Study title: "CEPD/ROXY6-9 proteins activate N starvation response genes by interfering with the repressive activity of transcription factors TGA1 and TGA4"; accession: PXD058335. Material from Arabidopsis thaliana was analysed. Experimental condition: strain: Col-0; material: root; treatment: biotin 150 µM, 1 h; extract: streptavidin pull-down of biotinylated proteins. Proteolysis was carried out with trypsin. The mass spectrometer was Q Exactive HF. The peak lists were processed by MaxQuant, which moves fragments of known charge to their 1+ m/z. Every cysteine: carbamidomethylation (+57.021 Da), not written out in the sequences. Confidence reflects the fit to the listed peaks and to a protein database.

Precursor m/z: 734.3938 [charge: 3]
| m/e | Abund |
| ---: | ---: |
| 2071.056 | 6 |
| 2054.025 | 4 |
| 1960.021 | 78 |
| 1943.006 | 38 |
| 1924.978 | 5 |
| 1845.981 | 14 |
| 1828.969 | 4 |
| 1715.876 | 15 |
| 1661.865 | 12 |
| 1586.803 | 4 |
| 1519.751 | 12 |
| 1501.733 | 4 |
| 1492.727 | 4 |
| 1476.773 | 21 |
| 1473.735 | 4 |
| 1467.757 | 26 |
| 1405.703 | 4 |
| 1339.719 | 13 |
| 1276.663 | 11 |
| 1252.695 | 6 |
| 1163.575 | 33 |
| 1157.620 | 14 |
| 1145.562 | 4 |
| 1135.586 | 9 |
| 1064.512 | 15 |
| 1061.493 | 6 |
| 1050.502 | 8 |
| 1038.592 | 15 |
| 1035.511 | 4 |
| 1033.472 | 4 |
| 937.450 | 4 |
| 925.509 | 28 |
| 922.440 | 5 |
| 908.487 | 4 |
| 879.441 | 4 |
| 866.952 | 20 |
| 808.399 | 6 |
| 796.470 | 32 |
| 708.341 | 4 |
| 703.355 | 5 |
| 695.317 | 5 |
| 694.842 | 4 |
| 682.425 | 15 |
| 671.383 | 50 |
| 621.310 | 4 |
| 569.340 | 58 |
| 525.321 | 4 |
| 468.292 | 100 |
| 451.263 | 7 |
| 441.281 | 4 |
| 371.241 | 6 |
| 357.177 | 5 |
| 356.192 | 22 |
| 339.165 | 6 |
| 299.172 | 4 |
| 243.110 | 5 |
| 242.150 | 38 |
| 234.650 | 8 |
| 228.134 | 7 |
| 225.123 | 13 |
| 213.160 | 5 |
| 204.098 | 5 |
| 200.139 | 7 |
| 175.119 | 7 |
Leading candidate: LQNLAGQHSDVLENLTPPVR
Chance of being right: 99%
Theoretical neutral mass: 2200.1600 Da
Matched intensity: 81%
Bonds covered: 16 of 19
Fragment ions:
175.12	y1
371.24	y3
468.29	y4
234.65	y4²⁺
569.34	y5
682.43	y6
796.47	y7
925.51	y8
1038.59	y9
1252.70	y11
1339.72	y12
1476.77	y13
1661.87	y15
866.95	y16²⁺
1845.98	y17
1960.02	y18
242.15	b2
356.19	b3
1064.51	b10
1163.58	b11
1276.66	b12
1405.70	b13
703.36	b13²⁺
1519.75	b14
908.49	y8-NH3
1828.97	y17-NH3
1943.01	y18-NH3
2071.06	y19-NH3
225.12	b2-NH3
339.17	b3-NH3
451.26	b4-H2O
1145.56	b11-H2O
694.84	b13-NH3²⁺
1501.73	b14-H2O
808.40	b15-NH3²⁺
1715.88	b16-H2O
1135.59	a11
200.14	internal NL-CO
213.16	internal VL
228.13	internal NL
243.11	internal QN
299.17	internal NLA
357.18	internal LEN